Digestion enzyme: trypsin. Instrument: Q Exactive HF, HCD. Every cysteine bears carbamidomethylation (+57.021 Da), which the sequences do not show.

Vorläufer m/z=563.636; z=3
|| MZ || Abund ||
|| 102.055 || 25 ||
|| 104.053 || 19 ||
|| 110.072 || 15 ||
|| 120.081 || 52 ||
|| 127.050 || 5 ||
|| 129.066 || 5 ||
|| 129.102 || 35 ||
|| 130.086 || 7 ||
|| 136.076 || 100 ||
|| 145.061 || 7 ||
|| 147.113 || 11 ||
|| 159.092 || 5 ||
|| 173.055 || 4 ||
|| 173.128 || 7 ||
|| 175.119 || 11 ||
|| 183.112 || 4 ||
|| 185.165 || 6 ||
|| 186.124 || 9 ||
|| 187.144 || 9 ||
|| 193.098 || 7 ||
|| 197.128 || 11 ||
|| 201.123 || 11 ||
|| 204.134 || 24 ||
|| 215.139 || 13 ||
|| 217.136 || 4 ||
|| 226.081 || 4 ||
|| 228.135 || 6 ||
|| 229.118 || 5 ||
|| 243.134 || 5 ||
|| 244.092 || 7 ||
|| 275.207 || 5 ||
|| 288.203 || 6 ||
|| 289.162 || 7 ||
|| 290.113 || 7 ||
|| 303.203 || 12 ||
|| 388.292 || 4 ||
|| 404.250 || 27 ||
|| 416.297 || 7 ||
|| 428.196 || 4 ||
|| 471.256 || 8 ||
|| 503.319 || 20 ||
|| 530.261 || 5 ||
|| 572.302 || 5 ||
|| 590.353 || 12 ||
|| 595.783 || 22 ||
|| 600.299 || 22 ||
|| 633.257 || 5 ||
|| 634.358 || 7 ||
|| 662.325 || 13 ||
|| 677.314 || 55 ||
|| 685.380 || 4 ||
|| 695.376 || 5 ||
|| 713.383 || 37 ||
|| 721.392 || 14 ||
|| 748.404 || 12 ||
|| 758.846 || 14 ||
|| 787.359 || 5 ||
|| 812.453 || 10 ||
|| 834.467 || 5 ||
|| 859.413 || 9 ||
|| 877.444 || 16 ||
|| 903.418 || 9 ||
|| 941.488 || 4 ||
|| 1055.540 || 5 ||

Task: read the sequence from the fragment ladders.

Converting the precursor at m/z 563.636 (3+) to neutral mass gives 1687.886 Da.

The y ladder begins at 19.018 (water plus a proton) and is read from the C-terminus:
y1 147.113: +128.095 = K
y2 204.134: +57.021 = G
y3 303.203: +99.069 = V
y4 404.250: +101.047 = T
y5 503.319: +99.069 = V
y6 634.358: +131.039 = M
y7 748.404: +114.046 = N
y8 877.444: +129.040 = E
Last y ion to MH+: 811.45 = a stretch of undetermined residues

b ions in order from the N-terminus, measured from a proton (1.007):
b(n) 471.256: +470.249 = a stretch of undetermined residues
b(n) 600.299: +129.043 = E
b(n) 713.383: +113.084 = L/I
b(n) 812.453: +99.070 = V
b(n) 941.488: +129.035 = E
b(n) 1055.540: +114.052 = N

These singly charged ions give only part of the sequence: (470.249 Da)ELVENMVTVGK. L is written for L/I.

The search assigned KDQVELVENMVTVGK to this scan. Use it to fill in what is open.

470.249 = KDQV (calculated 470.249)
Peptide mass: 1687.881 Da (calculated).

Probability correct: 99%
Labelled peaks: {"102.06": "immonium E", "104.05": "immonium M", "129.10": "y1-H2O", "130.09": "y1-NH3", "147.11": "y1", "186.12": "y2-H2O", "204.13": "y2", "303.20": "y3", "404.25": "y4", "471.26": "b4", "503.32": "y5", "572.30": "a5", "600.30": "b5", "634.36": "y6", "695.38": "b6-H2O", "713.38": "b6", "748.40": "y7", "812.45": "b7", "877.44": "y8", "941.49": "b8", "1055.54": "b9"}